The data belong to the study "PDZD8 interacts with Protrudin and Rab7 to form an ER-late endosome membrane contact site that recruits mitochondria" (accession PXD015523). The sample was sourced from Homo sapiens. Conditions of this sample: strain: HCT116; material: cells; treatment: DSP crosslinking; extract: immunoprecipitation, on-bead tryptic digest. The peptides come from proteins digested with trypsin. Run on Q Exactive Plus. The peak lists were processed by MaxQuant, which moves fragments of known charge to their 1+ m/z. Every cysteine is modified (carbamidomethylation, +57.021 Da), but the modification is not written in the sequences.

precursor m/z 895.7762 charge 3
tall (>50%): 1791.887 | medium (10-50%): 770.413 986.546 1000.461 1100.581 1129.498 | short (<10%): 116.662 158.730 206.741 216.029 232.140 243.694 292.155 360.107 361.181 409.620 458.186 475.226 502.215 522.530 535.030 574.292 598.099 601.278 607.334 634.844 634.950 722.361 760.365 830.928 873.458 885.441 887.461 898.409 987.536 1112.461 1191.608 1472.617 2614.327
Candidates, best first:
- VNNRFELINIDDLEDDPVVNGER (99%)
Mods: none
Theoretical neutral mass: 2684.3042 Da
Mass error: +1.0 ppm
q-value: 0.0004
Species: Homo sapiens
Measured neutral mass: 2684.307 Da
Order not fixed by the main ion series: V1-E6, P17-V18, G21-R23
Matched peaks:
361.181	y3
458.186	int(NIDD)
475.226	y4
574.292	y5
607.334	b10²⁺
722.361	b12²⁺
760.365	b6
770.413	y7
873.458	b7
885.441	y8
898.409	y16-NH3²⁺
986.546	b8
1000.461	y9
1100.581	b9
1129.498	y10